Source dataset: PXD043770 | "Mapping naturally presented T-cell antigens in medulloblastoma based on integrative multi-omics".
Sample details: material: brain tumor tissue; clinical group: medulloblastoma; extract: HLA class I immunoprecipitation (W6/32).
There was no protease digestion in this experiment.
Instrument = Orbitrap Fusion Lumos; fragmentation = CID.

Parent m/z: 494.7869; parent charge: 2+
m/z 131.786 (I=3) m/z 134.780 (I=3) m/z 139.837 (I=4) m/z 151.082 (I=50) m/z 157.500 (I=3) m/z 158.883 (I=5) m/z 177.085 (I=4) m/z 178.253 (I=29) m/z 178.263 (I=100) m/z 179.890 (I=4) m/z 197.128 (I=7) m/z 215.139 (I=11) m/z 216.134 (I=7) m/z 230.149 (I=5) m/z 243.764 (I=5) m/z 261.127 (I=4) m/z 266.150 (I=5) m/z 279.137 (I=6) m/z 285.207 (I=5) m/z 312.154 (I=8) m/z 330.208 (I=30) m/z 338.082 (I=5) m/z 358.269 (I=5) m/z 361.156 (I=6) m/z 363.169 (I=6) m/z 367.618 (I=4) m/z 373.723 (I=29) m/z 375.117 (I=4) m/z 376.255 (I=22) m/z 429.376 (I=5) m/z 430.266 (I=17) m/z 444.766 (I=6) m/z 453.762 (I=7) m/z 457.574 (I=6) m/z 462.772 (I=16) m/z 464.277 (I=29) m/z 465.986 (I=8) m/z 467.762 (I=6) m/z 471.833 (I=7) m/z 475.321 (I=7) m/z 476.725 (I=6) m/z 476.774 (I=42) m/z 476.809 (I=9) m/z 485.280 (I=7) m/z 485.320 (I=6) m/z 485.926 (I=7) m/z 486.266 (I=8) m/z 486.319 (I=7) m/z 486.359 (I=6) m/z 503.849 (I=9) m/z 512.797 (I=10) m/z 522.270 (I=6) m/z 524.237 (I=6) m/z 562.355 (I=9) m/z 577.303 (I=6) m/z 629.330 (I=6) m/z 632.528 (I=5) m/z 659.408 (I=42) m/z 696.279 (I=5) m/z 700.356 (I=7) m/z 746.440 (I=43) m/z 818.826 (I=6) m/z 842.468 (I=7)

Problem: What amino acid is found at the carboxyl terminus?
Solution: K, that is, lysine.

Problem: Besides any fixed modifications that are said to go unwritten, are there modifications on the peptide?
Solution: No modification to report.

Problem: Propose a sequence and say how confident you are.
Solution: EISPSVTKK
Assignment confidence: confident, 99%

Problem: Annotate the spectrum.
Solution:
- y3, 376.255
- y4, 475.321
- y5, 562.355
- y6, 659.408
- y6²⁺, 330.208
- y7, 746.440
- y7²⁺, 373.723
- y8²⁺, 430.266
- b8, 842.468
- b3-H2O, 312.154
- a2, 215.139

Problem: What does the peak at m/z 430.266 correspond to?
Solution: That peak, m/z 430.266, is y8²⁺: the last 8 residues (ISPSVTKK), charge 2+.